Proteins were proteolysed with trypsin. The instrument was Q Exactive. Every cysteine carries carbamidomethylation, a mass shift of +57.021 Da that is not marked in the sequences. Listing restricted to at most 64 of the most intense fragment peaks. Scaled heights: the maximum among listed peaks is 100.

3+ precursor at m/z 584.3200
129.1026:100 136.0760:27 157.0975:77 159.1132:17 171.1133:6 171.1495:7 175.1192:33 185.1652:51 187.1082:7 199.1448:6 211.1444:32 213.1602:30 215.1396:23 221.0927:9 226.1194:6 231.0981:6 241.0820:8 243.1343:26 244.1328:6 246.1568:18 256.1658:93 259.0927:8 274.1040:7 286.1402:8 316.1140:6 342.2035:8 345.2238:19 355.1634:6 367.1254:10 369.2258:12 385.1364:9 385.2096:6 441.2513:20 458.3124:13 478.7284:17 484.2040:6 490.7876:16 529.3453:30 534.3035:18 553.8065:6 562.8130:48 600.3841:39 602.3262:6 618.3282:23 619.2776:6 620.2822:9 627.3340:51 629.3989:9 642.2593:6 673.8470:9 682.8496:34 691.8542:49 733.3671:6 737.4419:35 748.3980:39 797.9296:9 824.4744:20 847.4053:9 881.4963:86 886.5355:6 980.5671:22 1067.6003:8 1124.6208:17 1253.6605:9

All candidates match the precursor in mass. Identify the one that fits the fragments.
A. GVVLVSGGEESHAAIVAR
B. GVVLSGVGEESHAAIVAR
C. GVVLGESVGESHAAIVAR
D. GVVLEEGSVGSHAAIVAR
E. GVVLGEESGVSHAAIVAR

Answer: D

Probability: 99%
Marked peaks: 175.1192: y1; 246.1568: y2; 345.2238: y3; 458.3124: y4; 529.3453: y5; 600.3841: y6; 737.4419: y7; 369.2258: y7^2; 824.4744: y8; 881.4963: y9; 441.2513: y9^2; 980.5671: y10; 490.7876: y10^2; 1067.6003: y11; 534.3035: y11^2; 1124.6208: y12; 562.8130: y12^2; 1253.6605: y13; 691.8542: y14^2; 748.3980: y15^2; 797.9296: y16^2; 157.0975: b2; 256.1658: b3; 627.3340: b6; 553.8065: y12-H2O^2; 618.3282: y13-H2O^2; 682.8496: y14-H2O^2; 129.1026: a2; 159.1132: SV-CO internal; 171.1133: VA internal; 171.1495: VV-CO internal; 185.1652: VL-CO internal; 187.1082: SV internal; 199.1448: VV internal; 213.1602: VL internal; 215.1396: LE-CO internal; 231.0981: EE-CO internal; 241.0820: EE-H2O internal; 243.1343: LE internal; 259.0927: EE internal; 274.1040: EGS internal; 316.1140: EEG internal; 342.2035: VLE internal